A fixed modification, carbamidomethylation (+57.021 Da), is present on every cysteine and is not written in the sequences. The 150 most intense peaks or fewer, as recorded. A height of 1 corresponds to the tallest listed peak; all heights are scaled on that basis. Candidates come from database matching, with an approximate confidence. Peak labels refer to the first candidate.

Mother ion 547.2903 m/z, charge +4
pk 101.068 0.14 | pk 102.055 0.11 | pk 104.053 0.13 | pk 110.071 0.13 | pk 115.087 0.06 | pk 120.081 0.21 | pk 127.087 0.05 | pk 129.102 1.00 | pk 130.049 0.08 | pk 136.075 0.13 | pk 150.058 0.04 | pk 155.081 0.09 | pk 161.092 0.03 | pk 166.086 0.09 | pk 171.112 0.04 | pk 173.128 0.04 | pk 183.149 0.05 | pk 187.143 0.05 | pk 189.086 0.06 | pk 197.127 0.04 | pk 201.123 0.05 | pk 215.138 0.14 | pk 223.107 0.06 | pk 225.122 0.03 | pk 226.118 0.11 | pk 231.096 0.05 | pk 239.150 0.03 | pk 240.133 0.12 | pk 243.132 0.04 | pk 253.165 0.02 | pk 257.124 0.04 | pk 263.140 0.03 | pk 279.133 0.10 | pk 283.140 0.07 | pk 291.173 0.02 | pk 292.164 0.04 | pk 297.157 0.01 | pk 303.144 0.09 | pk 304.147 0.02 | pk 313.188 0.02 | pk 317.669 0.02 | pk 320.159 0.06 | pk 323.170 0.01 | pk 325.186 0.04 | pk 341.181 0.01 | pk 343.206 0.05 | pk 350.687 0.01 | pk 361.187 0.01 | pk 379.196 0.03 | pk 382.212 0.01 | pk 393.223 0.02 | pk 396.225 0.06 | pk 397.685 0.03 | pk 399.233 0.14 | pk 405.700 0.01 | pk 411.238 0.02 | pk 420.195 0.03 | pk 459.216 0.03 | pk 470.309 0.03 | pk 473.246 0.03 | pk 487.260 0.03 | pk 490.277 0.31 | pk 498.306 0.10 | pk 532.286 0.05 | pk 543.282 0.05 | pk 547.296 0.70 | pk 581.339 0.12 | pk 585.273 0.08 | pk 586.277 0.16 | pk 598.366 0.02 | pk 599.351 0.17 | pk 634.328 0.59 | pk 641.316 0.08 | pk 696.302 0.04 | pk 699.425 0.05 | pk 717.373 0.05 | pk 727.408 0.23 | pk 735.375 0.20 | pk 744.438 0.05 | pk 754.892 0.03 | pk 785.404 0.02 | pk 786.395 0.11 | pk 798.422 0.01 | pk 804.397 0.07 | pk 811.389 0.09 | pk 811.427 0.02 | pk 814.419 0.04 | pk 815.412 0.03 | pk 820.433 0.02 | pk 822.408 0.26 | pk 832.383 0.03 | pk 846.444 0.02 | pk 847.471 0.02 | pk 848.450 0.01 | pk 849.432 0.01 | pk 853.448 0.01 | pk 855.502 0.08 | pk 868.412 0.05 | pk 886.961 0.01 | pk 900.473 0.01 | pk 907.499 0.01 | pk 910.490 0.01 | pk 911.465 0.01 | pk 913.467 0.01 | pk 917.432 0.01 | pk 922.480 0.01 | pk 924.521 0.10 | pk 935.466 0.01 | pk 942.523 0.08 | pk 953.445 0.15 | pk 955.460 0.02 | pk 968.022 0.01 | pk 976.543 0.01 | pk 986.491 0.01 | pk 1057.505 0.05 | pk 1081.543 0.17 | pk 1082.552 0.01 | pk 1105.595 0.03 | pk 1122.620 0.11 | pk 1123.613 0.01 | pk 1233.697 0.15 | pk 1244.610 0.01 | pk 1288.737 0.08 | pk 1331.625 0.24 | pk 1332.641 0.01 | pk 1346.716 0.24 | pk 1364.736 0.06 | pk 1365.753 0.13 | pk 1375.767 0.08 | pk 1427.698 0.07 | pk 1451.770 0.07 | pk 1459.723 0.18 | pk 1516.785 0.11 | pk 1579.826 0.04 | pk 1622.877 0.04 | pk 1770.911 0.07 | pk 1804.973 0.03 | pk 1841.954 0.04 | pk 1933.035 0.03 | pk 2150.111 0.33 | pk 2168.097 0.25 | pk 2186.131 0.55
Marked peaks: a1 = 102.055 | imm. M = 104.053 | imm. F = 120.081 | int GP-CO = 127.087 | b1 = 130.049 | imm. Y = 136.075 | int GP = 155.081 | int ST-CO = 161.092 | y1 = 166.086 | int VT-CO = 173.128 | int ST = 189.086 | int VT = 201.123 | a2 = 215.138 | b2-H2O = 225.122 | b2 = 243.132 | b5-H2O++ = 291.173 | int YK = 292.164 | y6++ = 317.669 | y10+++ = 361.187 | int KSY = 379.196 | b3-NH3 = 382.212 | y3 = 393.223 | b3 = 399.233 | a4 = 470.309 | y4-NH3 = 473.246 | y4 = 490.277 | b4 = 498.306 | b5-H2O = 581.339 | b5 = 599.351 | y6 = 634.328 | y7-H2O = 717.373 | b6 = 727.408 | y7 = 735.375 | y14-H2O++ = 785.404 | y8-H2O = 804.397 | b14-H2O++ = 811.427 | b14++ = 820.433 | y8 = 822.408 | b7 = 855.502 | b8-H2O = 924.521 | b8 = 942.523 | y9 = 953.445 | y10 = 1081.543 | y10 isotope = 1082.552 | b9 = 1105.595 | b10 = 1233.697 | y11 = 1244.610 | y12 = 1331.625 | b11-H2O = 1346.716 | b11 = 1364.736 | b12 = 1451.770 | y13 = 1459.723 | parent = 2186.131
Candidates:
1) (+42.01)-SIRVTQKSYKMSTSGPRAF [almost certain]
Chemical formula: C95H156N28O29S; Theoretical neutral mass: 2185.1314 Da; Precursor error: +0.3 ppm; Intensity explained: 49%; Source protein: Keratin, type II cytoskeletal 8 (Krt8, P11679); Neutral mass: 2185.132 Da

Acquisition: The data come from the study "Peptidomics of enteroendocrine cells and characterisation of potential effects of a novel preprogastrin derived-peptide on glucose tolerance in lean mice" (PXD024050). The material is from Mus musculus. Protease treatment was omitted before the peptides were measured. MS instrument: Q Exactive.